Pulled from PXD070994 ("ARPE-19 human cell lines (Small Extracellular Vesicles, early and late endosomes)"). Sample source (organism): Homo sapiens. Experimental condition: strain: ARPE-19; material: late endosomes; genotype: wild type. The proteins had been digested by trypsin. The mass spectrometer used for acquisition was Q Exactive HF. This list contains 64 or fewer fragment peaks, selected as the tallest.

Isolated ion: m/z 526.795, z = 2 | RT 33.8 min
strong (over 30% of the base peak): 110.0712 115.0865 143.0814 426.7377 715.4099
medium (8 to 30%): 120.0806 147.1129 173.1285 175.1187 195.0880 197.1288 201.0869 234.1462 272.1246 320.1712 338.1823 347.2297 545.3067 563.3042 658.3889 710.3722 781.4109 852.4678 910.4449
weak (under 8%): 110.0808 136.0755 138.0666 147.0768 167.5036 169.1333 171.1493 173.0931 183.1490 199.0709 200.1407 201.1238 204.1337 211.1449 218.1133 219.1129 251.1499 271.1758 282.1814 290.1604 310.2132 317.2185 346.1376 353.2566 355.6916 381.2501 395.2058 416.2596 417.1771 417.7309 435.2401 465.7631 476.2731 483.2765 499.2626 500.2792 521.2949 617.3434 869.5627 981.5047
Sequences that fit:
#1 SLHGLEQLR, probability 0.99
Modifications: none | Elemental formula: C45H77N15O14 | Backbone bonds with an ion: 7 of 8 | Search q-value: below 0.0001 | Species: Homo sapiens | Observed mass: 1051.575 Da
Peak annotations:
  715.4099 y6+
  426.7377 y7++
  110.0712 immonium H
  173.1285 a2+
  852.4678 y7+
  175.1187 y1+
  320.1712 b3-H2O+
  338.1823 b3+
  658.3889 y5+
  195.0880 HG internal
  545.3067 y4+
  201.1238 b2+
  395.2058 b4+
  416.2596 y3+
  417.7309 y7-H2O++
  271.1758 y2-NH3+
  483.2765 y8++
  251.1499 LH internal
Probable co-eluting peptide: AAEAFSELSK [z=2] - b2+ 143.0814, y1+ 147.1129, y2+ 234.1462, b3+ 272.1246, y3+ 347.2297, y4+ 476.2731, y5+ 563.3042, y6+ 710.3722, y7+ 781.4109